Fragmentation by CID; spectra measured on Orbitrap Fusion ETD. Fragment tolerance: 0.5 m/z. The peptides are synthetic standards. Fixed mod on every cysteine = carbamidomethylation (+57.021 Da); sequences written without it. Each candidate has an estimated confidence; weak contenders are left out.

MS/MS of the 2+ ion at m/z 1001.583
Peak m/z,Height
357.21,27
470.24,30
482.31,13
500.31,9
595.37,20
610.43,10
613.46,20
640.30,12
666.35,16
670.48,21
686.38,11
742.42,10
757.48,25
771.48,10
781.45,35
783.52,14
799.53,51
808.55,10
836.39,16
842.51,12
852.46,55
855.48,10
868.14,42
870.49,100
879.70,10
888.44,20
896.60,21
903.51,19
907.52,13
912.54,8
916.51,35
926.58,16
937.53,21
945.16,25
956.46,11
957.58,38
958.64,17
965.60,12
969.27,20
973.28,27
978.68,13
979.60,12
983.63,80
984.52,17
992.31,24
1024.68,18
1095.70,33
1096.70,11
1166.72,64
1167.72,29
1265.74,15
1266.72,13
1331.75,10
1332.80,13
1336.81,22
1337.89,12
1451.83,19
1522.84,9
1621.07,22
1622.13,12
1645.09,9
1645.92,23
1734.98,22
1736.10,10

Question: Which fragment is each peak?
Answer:
y_3: 357.21
y_4: 470.24
b_7: 666.35
y_6: 670.48
y_7: 783.52
b_9: 836.39
y_17(2+): 868.14
y_8: 896.60
y_18(2+): 903.51
b_10: 907.52
y_9: 1024.68
y_10: 1095.70
y_10 M+1: 1096.70
y_11: 1166.72
y_11 M+1: 1167.72
y_12: 1265.74
y_12 M+1: 1266.72
b_14: 1332.80
y_13: 1336.81
y_13 M+1: 1337.89
y_14: 1451.83
y_15: 1522.84
b_17: 1645.92
y_17: 1734.98
y_17 M+1: 1736.10

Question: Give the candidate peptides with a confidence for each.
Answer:
1) PVAPDADAVAAQILSLLPLK 0.99

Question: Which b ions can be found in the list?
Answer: b7, b9, b10, b14 and b17.